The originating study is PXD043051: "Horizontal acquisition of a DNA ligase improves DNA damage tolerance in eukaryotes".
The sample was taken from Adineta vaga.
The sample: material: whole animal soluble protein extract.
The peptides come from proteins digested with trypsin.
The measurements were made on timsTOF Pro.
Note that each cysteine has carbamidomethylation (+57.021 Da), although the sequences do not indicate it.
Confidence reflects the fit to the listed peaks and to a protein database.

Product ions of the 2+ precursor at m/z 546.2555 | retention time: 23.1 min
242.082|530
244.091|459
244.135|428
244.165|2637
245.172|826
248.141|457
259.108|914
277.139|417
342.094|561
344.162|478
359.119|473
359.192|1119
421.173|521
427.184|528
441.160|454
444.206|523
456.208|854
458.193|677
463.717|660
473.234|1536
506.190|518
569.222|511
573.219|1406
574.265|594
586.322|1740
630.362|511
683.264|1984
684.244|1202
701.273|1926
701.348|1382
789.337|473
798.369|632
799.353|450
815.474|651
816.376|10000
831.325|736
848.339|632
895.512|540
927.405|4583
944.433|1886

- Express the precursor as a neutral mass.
  1090.496 Da, calculated as (m/z − 1.00728) × 2.

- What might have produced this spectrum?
  FQDDLNDPK
Confidence: firm

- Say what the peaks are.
  internal QD 244.091 | y2 244.165 | a2 248.141 | b2-NH3 259.108 | internal QDD 359.119 | y3 359.192 | y4-NH3 456.208 | y8-H2O 2+ 463.717 | y4 473.234 | b4 506.190 | y5 586.322 | y6 701.348 | y7-H2O 798.369 | y7-NH3 799.353 | y7 816.376 | b7-NH3 831.325 | b7 848.339 | y8-NH3 927.405 | y8 944.433

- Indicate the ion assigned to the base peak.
  What appears at m/z 816.376 is y7, namely the last 7 residues (DDLNDPK), charge 1+.

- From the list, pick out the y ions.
  y2, y3, y4, y5, y6, y7 and y8.